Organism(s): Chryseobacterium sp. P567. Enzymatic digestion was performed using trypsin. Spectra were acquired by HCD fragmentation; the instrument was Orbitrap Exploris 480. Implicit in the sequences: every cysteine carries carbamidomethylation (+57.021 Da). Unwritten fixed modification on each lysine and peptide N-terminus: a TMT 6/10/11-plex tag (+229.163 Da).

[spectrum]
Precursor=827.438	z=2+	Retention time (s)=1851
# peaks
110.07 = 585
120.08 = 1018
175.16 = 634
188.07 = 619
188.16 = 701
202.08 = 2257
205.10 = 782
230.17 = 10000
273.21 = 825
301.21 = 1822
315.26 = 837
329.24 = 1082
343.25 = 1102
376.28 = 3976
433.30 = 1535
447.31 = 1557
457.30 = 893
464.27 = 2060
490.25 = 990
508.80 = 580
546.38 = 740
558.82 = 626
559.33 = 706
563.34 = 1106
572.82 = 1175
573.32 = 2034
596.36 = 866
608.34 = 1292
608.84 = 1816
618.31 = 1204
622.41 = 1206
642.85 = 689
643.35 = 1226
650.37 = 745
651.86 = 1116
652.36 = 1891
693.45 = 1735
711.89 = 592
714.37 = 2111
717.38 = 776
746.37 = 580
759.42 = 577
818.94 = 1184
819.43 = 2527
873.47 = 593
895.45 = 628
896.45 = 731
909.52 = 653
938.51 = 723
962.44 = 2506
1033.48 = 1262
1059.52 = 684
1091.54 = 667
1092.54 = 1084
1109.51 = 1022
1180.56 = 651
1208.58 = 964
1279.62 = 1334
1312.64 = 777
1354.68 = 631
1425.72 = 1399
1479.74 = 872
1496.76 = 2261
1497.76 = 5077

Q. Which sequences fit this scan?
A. AYVSMNYYGK
Confidence: 99%

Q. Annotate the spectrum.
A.
| m/z | ion |
|---|---|
| 376.28 | y1 |
| 433.30 | y2 |
| 596.36 | y3 |
| 759.42 | y4 |
| 873.47 | y5 |
| 1091.54 | y7 |
| 301.21 | b1 |
| 464.27 | b2 |
| 563.34 | b3 |
| 650.37 | b4 |
| 895.45 | b6 |
| 273.21 | a1 |
| 230.17 | whole tag |

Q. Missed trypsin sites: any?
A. No missed cleavages.

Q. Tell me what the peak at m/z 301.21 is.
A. m/z 301.21 represents b1, namely the first residue (A), charge 1+.

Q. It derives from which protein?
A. TonB-dependent receptor (EU348_06015, A0A411DK81, Chryseobacterium indologenes), residues 723 to 732 (not unique: other genes encoding it, 4).